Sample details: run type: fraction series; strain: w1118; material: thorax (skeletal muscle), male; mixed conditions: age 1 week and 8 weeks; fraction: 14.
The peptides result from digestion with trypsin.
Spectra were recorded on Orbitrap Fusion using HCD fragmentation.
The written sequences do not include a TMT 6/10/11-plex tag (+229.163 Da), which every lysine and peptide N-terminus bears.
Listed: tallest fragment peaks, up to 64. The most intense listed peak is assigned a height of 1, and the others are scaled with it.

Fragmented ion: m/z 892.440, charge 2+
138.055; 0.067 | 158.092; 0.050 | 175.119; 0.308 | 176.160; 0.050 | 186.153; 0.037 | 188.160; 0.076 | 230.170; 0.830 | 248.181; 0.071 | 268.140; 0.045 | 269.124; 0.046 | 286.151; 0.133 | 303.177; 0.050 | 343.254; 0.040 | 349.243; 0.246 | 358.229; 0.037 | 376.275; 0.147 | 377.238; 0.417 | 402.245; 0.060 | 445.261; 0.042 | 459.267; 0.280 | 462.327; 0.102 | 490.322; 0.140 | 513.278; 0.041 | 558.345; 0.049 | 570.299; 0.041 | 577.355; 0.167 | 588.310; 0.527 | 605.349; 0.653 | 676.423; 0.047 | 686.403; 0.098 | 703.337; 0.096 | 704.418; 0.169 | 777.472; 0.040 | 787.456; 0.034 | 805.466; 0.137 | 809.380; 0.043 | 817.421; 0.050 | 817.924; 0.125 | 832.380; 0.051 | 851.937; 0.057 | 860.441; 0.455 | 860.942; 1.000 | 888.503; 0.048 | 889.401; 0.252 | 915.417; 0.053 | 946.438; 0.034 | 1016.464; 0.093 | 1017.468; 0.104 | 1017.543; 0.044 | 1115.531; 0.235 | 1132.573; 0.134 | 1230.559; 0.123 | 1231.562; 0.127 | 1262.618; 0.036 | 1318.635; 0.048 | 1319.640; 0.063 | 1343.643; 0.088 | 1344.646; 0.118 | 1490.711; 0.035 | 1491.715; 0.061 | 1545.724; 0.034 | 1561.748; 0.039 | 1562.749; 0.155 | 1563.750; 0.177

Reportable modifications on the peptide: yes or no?
Yes, namely oxidation on M6.

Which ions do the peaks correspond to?
175.119: y1 +R, 303.177: y2 +Q, 402.245: y3 +V, 459.267: y4 +G, 588.310: y5 +E, 703.337: y6 +D, 832.380: y7 +E, 377.238: b1 +F, 490.322: b2 +I, 605.349: b3 +D, 704.418: b4 +V, 805.466: b5 +T, 158.092: y1-17, 286.151: y2-17, 570.299: y5-18, 915.417: y8-64, 1016.464: y9-64, 1115.531: y10-64, 1230.559: y11-64, 1343.643: y12-64, 686.403: b4-18, 787.456: b5-18, 888.503: b6-64, 1017.543: b7-64, 1132.573: b8-64, 1318.635: b10-64, 349.243: a1, 462.327: a2, 577.355: a3, 676.423: a4, 777.472: a5, 860.441: parent-64^2+, 230.170: cleaved tag, 1017.468: y9-64 13C, 1231.562: y11-64 13C, 1319.640: b10-64 13C, 1344.646: y12-64 13C

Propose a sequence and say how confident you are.
- FIDVTM[Oxidation]EDEGVQR: 0.99